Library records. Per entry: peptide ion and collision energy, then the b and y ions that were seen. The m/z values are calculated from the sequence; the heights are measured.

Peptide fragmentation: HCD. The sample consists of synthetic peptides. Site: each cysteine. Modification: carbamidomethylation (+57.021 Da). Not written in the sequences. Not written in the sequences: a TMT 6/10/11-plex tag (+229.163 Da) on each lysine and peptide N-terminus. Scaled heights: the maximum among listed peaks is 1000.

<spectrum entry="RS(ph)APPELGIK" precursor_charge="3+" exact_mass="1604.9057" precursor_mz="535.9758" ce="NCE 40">
<mass_to_charge>193.64 245.18 277.14 312.66 361.18 376.28 386.27 409.71 443.28 474.23 489.36 491.81 527.33 530.77 546.38 559.28 624.31 659.47 788.51 885.56 947.45 982.61 1053.65</mass_to_charge>
<h>170 10 350 100 110 890 190 50 90 300 260 260 130 50 1000 40 10 420 130 210 20 60 10</h>
<ion>"b1^2" "y2^2" "b2^2" "b3^2" "b4^2" "y1" "b1" "b5^2" "y6^2" "b6^2" "y2" "y7^2" "y8^2" "b7^2" "y3" "b8^2" "b3" "y4" "y5" "y6" "b6" "y7" "y8"</ion>
</spectrum>

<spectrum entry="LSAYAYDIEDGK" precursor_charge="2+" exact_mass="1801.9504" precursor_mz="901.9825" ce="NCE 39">
<mass_to_charge>343.25 376.28 430.29 433.30 501.32 548.32 664.39 677.37 735.42 790.45 898.49 905.48 1013.51 1068.54 1126.60 1139.58 1255.64 1302.64 1370.67 1373.68 1427.69 1460.71</mass_to_charge>
<h>340 120 370 1000 370 160 340 160 270 220 90 130 360 90 60 110 60 50 120 30 10 70</h>
<ion>"b1" "y1" "b2" "y2" "b3" "y3" "b4" "y4" "b5" "y5" "b6" "y6" "b7" "y7" "b8" "y8" "b9" "y9" "b10" "y10" "b11" "y11"</ion>
</spectrum>

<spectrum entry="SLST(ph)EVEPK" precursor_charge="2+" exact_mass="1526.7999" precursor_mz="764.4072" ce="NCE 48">
<mass_to_charge>317.20 376.28 430.29 473.33 517.32 602.37</mass_to_charge>
<h>1000 350 360 960 130 60</h>
<ion>"b1" "y1" "b2" "y2" "b3" "y3"</ion>
</spectrum>

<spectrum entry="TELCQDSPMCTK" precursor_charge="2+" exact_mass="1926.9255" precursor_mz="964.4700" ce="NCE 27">
<mass_to_charge>331.22 376.28 460.26 477.32 573.34 637.35 733.38 861.43 865.45 952.48 976.46 1063.49 1067.51 1195.56 1355.60 1468.68</mass_to_charge>
<h>120 200 250 130 190 90 120 130 260 1000 910 220 110 60 100 70</h>
<ion>"b1" "y1" "b2" "y2" "b3" "y3" "b4" "b5" "y5" "y6" "b6" "b7" "y7" "y8" "y9" "y10"</ion>
</spectrum>

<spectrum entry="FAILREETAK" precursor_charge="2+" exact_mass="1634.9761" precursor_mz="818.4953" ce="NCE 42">
<mass_to_charge>376.28 377.24 447.31 448.28 481.78 538.32 544.82 548.36 561.36 595.34 630.38 630.86 674.44 677.40 806.45 830.54 959.59 962.55 1075.63 1088.63 1188.71 1189.68 1259.75 1260.71</mass_to_charge>
<h>400 580 170 1000 30 20 20 220 710 20 20 20 290 100 140 80 40 30 30 90 40 40 50 70</h>
<ion>"y1" "b1" "y2" "b2" "y6^2" "y7^2" "b7^2" "y3" "b3" "b8^2" "y9^2" "b9^2" "b4" "y4" "y5" "b5" "b6" "y6" "y7" "b7" "y8" "b8" "y9" "b9"</ion>
</spectrum>